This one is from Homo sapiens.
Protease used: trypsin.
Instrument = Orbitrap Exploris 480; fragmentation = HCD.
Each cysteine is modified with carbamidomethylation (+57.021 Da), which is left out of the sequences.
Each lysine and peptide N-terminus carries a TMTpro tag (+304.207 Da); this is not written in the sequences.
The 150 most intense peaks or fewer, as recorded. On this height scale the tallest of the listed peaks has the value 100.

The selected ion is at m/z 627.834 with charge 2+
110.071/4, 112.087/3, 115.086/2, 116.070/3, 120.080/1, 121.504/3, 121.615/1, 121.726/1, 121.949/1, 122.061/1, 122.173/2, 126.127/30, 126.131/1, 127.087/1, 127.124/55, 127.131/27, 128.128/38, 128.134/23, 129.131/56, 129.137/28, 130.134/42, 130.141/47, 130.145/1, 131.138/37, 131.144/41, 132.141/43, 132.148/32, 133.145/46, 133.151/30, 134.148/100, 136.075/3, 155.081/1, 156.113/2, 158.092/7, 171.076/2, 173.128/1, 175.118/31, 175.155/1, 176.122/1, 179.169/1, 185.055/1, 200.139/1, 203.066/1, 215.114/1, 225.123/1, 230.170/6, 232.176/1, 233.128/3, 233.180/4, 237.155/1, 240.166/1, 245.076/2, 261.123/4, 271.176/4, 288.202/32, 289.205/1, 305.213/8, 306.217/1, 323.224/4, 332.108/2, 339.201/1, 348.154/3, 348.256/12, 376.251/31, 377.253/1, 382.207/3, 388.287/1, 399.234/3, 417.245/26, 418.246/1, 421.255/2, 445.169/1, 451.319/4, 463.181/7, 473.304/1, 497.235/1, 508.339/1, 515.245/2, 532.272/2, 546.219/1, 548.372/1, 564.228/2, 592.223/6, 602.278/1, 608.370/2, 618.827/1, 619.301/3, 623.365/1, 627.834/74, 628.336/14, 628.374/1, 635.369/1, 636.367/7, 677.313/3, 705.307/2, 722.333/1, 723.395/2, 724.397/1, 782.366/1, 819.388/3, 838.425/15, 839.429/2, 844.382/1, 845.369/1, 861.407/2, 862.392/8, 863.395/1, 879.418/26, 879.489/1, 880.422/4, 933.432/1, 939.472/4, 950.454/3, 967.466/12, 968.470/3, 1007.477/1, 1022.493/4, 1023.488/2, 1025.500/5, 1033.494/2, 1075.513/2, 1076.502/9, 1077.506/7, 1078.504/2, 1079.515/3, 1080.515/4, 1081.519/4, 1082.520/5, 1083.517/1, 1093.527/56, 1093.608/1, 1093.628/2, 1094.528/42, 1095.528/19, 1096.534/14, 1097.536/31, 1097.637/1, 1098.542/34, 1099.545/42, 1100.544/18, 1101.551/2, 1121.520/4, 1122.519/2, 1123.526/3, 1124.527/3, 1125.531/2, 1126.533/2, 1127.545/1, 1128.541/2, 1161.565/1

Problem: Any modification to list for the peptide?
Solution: No, none.

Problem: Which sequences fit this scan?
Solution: APYSDELR
Confidence: 99%
Could also be: none found

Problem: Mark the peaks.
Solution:
imm R-NH3	112.09
reporter ion	126.13
reporter ion	126.13
reporter ion	127.12
reporter ion	127.13
reporter ion	128.13
reporter ion	128.13
reporter ion	129.13
reporter ion	129.14
reporter ion	130.13
reporter ion	130.14
reporter ion	130.15
reporter ion	131.14
reporter ion	131.14
reporter ion	132.14
reporter ion	132.15
reporter ion	133.15
reporter ion	133.15
reporter ion	134.15
imm Y	136.08
y(1)-NH3	158.09
y(1)	175.12
y(1) M+1	176.12
internal SD-H2O	185.06
internal SD	203.07
internal PY-CO	233.13
internal DE	245.08
internal PY	261.12
y(2)-NH3	271.18
y(2)	288.20
y(2) M+1	289.21
whole tag	305.21
whole tag M+1	306.22
internal SDE	332.11
internal PYS	348.15
a(1)	348.26
b(1)	376.25
b(1) M+1	377.25
y(3)-H2O	399.23
y(3)	417.25
y(3) M+1	418.25
internal PYSD	463.18
b(2)	473.30
y(4)-NH3	515.25
y(4)	532.27
internal PYSDE	592.22
y(5)-NH3	602.28
a(3)	608.37
prec-H2O²⁺	618.83
y(5)	619.30
prec²⁺	627.83
prec²⁺ M+1	628.34
b(3)	636.37
internal PYSDEL	705.31
b(4)	723.40
b(4) M+1	724.40
y(6)	782.37
b(5)	838.43
b(5) M+1	839.43
y(7)-H2O	861.41
y(7)-NH3	862.39
y(7)-NH3 M+1	863.40
y(7)	879.42
y(7) M+1	880.42
a(6)	939.47
b(6)	967.47
b(6) M+1	968.47

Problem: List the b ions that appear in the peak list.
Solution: b1, b2, b3, b4, b5 and b6.

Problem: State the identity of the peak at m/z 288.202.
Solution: m/z: 288.202 | Ion: y(2) | Description: the last 2 residues (LR), charge 1+

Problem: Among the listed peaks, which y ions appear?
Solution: y1, y2, y3, y4, y5, y6 and y7.

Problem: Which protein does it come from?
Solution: Apolipoprotein A-I (APOA1, P02647), residues 188 to 195.